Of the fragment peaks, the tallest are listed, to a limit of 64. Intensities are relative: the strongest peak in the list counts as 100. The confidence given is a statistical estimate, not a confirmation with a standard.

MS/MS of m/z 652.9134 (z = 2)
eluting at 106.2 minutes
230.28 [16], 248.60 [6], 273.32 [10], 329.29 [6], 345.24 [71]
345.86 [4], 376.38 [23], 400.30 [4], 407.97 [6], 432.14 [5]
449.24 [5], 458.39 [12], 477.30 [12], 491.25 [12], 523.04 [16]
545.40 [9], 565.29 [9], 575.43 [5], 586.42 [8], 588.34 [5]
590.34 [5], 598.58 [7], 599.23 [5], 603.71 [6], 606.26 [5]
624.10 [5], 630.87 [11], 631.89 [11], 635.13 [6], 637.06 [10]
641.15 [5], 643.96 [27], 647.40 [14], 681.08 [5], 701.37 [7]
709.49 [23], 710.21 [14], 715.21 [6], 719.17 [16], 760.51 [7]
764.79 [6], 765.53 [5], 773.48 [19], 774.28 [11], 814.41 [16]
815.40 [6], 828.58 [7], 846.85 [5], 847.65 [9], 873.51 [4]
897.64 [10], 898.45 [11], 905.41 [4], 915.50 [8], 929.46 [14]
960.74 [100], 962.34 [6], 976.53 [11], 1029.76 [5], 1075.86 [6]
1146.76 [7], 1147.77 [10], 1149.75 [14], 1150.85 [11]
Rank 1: [+229.1629]-DSILGITK[+229.1629]
Certainty: 0.90
PTMs: a TMT 6/10/11-plex tag on the N-terminus and a TMT 6/10/11-plex tag on K8; Chemical formula: C53[13C]8H107N11[15N]2O17; Monoisotopic mass: 1303.8117 Da; Precursor mass error: +0.4 ppm; Explained intensity: 40%; Bonds covered: 7 of 7; Order not shown by the fragments: none
Assignments: 345.24 = b1, 376.38 = y1, 432.14 = b2, 477.30 = y2, 545.40 = b3, 590.34 = y3, 643.96 = p-H2O(2+), 647.40 = y4, 760.51 = y5, 828.58 = b6, 873.51 = y6, 929.46 = b7, 960.74 = y7

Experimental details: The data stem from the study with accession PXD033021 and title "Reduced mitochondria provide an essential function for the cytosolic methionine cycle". The origin of the sample is Paratrimastix pyriformis. The digesting enzyme was trypsin. Instrument used: Orbitrap Fusion. Fragmentation used: CID. Expect fragment mass errors of up to 0.5 m/z.